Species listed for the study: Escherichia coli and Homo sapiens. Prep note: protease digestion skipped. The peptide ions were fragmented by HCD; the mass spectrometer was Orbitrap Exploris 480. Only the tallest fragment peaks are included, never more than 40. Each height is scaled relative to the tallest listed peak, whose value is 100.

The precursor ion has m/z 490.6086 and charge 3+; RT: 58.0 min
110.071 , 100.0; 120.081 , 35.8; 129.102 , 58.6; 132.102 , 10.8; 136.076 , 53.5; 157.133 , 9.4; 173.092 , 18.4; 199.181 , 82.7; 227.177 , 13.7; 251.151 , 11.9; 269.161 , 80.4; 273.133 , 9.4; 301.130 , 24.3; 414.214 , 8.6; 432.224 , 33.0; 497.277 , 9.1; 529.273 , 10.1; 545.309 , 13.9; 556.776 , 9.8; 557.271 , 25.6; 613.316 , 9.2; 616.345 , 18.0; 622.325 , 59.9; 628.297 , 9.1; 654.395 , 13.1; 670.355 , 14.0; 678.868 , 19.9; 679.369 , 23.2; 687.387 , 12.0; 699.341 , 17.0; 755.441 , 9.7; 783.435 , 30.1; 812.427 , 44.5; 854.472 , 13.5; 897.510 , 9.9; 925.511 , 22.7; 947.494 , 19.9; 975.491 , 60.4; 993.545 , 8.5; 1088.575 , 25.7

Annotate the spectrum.
y1 +L 132.102
y2 +H 269.161
y3 +Y 432.224
y4 +I 545.309
y5 +A 616.345
y6 +A 687.387
y11^2+ 622.325
y12^2+ +I 678.868
b2 +LI 227.177
b6 654.395
b7 +E 783.435
b8 +A 854.472
b9 +A 925.511
y2-H2O 251.151
y3-H2O 414.214
y11-H2O^2+ 613.316
y12-NH3^2+ 670.355
a2 199.181
a7 755.441
a9 897.510
internal-YH-CO 273.133
internal-YH 301.130
imm(H) 110.071
imm(Y) 136.076
y12^2+ 13C 679.369

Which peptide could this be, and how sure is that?
LIAREAEAAIYHL
Estimated probability: 0.99
Lower-ranked matches: none

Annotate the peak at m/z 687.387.
Ion y6 is the peak at m/z 687.387: the last 6 residues (AAIYHL), charge 1+.

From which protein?
Pyruvate kinase PKM (PKM, P14618, Homo sapiens), residues 380 to 392.